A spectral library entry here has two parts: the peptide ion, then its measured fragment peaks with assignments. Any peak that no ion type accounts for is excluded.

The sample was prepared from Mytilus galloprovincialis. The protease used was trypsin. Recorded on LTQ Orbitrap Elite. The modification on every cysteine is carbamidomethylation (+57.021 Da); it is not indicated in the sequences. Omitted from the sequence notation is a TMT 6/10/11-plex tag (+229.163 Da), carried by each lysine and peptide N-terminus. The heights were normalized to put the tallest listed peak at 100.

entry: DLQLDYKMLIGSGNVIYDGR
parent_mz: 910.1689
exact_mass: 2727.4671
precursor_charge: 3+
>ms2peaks
1) 1394.710 | 16 (y13)
2) 1263.666 | 30 (y12)
3) 1150.586 | 26 (y11)
4) 1037.507 | 36 (y10)
5) 949.522 | 9 (y15-17^2)
6) 836.436 | 9 (y7)
7) 814.456 | 63 (b5)
8) 789.954 | 10 (b9^2)
9) 733.411 | 13 (b8^2)
10) 699.423 | 8 (b4)
11) 671.431 | 9 (a4)
12) 667.894 | 13 (b7^2)
13) 586.342 | 39 (b3)
14) 558.349 | 9 (a3)
15) 510.233 | 6 (y4)
16) 493.207 | 7 (y4-17)
17) 458.283 | 27 (b2)
18) 430.290 | 8 (a2)
19) 347.169 | 8 (y3)
20) 345.199 | 50 (b1)
21) 330.143 | 7 (y3-17)
22) 316.128 | 7 (internal GSGN)
23) 232.142 | 100 (y2)
24) 230.172 | 84 (cleaved tag)
25) 215.115 | 7 (y2-17)
26) 175.120 | 20 (y1)
27) 158.094 | 13 (y1-17)
28) 136.077 | 15 (imm Y)
29) 112.087 | 7 (imm R-17)
ID confidence: almost certain, 99%

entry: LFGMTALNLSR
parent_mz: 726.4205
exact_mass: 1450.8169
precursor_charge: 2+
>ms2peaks
1) 1109.585 | 28 (y10)
2) 1077.599 | 7 (b8)
3) 962.511 | 12 (y9)
4) 905.484 | 5 (y8)
5) 850.475 | 39 (b6)
6) 832.464 | 4 (b6-18)
7) 822.478 | 6 (a6)
8) 779.437 | 33 (b5)
9) 774.453 | 7 (y7)
10) 761.427 | 14 (b5-18)
11) 751.442 | 6 (a5)
12) 678.388 | 21 (b4)
13) 673.402 | 7 (y6)
14) 650.394 | 10 (a4)
15) 602.362 | 4 (y5)
16) 547.348 | 22 (b3)
17) 490.326 | 12 (b2)
18) 489.279 | 6 (y4)
19) 472.254 | 10 (y4-17)
20) 462.330 | 6 (a2)
21) 375.237 | 5 (y3)
22) 361.157 | 7 (internal GMTA)
23) 343.257 | 32 (b1)
24) 315.261 | 30 (a1)
25) 299.173 | 5 (internal ALN)
26) 290.119 | 6 (internal GMT)
27) 262.153 | 8 (y2)
28) 245.126 | 11 (y2-17)
29) 230.172 | 100 (cleaved tag)
30) 175.120 | 28 (y1)
31) 158.093 | 12 (y1-17)
32) 120.082 | 9 (imm F)
33) 104.053 | 4 (imm M)
ID confidence: almost certain, 99%

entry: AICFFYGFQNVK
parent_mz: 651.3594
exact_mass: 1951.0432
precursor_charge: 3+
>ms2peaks
1) 1088.548 | 6 (b7)
2) 1031.521 | 4 (b6)
3) 1003.529 | 4 (a6)
4) 868.466 | 26 (b5)
5) 840.468 | 15 (a5)
6) 721.395 | 51 (b4)
7) 700.420 | 10 (y4-17)
8) 693.402 | 21 (a4)
9) 589.391 | 21 (y3)
10) 574.325 | 48 (b3)
11) 475.348 | 14 (y2)
12) 414.294 | 23 (b2)
13) 376.278 | 35 (y1)
14) 301.210 | 16 (b1)
15) 230.171 | 28 (cleaved tag)
16) 136.076 | 32 (imm Y)
17) 120.081 | 100 (imm F)
ID confidence: almost certain, 99%